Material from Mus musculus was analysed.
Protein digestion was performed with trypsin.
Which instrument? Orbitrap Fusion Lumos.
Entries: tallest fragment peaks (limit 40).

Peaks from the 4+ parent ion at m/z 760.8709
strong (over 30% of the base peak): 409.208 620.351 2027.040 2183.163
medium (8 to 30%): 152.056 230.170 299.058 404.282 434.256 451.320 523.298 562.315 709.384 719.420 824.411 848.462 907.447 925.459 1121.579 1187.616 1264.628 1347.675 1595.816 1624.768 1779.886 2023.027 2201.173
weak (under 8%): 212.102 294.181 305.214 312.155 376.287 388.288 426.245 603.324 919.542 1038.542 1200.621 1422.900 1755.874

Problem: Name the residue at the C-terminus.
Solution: Arginine [R].

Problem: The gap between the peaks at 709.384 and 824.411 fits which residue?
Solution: The residue mass of aspartate (D) is 115.027, which matches the gap of 115.027.

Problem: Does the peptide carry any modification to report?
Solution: Modified: yes (a TMTpro tag on the N-terminus and phosphorylation on T7).

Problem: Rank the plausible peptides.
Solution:
1) [+304.2071]-EQFDTLT[+79.9663]PEPPVDPNQEVPPGPPR [confident]

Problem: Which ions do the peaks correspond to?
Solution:
212.10 → int. PN
294.18 → int. PPV
305.21 → intact tag
312.16 → int. PVD
409.21 → int. PPVD
426.25 → y4
434.26 → b1
523.30 → y5
562.32 → b2
603.32 → y6-NH3
620.35 → y6
709.38 → b3
719.42 → y7
824.41 → b4
848.46 → y8
907.45 → b5-H2O
925.46 → b5
1038.54 → b6
1121.58 → b7-H3PO4
1187.62 → y11
1347.68 → b9-H3PO4
1595.82 → y15
1755.87 → b13-H3PO4